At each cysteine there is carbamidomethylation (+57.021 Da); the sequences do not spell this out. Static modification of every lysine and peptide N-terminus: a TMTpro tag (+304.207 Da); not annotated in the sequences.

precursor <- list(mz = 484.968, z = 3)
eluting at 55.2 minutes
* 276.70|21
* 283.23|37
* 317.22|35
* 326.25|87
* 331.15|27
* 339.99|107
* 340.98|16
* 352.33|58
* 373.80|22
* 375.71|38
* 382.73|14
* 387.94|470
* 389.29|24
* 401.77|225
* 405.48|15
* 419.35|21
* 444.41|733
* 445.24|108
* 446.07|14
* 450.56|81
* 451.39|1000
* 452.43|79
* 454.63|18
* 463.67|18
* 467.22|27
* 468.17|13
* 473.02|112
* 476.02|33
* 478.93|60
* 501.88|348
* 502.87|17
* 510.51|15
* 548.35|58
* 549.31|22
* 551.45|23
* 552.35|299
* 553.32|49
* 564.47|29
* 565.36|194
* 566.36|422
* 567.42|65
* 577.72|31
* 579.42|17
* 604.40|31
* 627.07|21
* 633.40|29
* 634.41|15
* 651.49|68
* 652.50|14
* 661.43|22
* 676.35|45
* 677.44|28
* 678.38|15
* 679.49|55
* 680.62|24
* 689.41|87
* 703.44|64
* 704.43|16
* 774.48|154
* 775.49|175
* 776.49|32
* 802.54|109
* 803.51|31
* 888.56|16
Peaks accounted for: 352.33 is b4²⁺, 375.71 is y4²⁺, 387.94 is b5²⁺, 444.41 is b6²⁺, 451.39 is y1, 452.43 is y1 iso1, 501.88 is b7²⁺, 548.35 is y2-H2O, 566.36 is y2, 567.42 is y2 iso1, 604.40 is b3, 661.43 is y3-H2O, 679.49 is y3, 680.62 is y3 iso1, 703.44 is b4, 704.43 is b4 iso1, 774.48 is b5
Call: VAEVALDK (confidence 99%)
Modifications: only the fixed ones; Chemical formula: C53[13C]14H115N11[15N]4O19; Theoretical neutral mass: 1451.8845 Da; Share of listed intensity explained: 59%; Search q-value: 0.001

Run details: This sample is of Homo sapiens origin. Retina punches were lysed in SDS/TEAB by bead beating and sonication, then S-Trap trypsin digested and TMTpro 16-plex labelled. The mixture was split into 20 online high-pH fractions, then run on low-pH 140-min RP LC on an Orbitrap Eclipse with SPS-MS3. Recorded for this sample: material: retina (macular punch inferior to fovea); mixed in multiplex: post-mortem interval 12 h and 18 h, 7 donors; fraction: high pH fraction 26% acetonitrile. Proteolysis was carried out with trypsin. Acquisition details: instrument Orbitrap Eclipse, fragmentation CID. Low-resolution MS/MS; allow 0.5 m/z on fragment masses.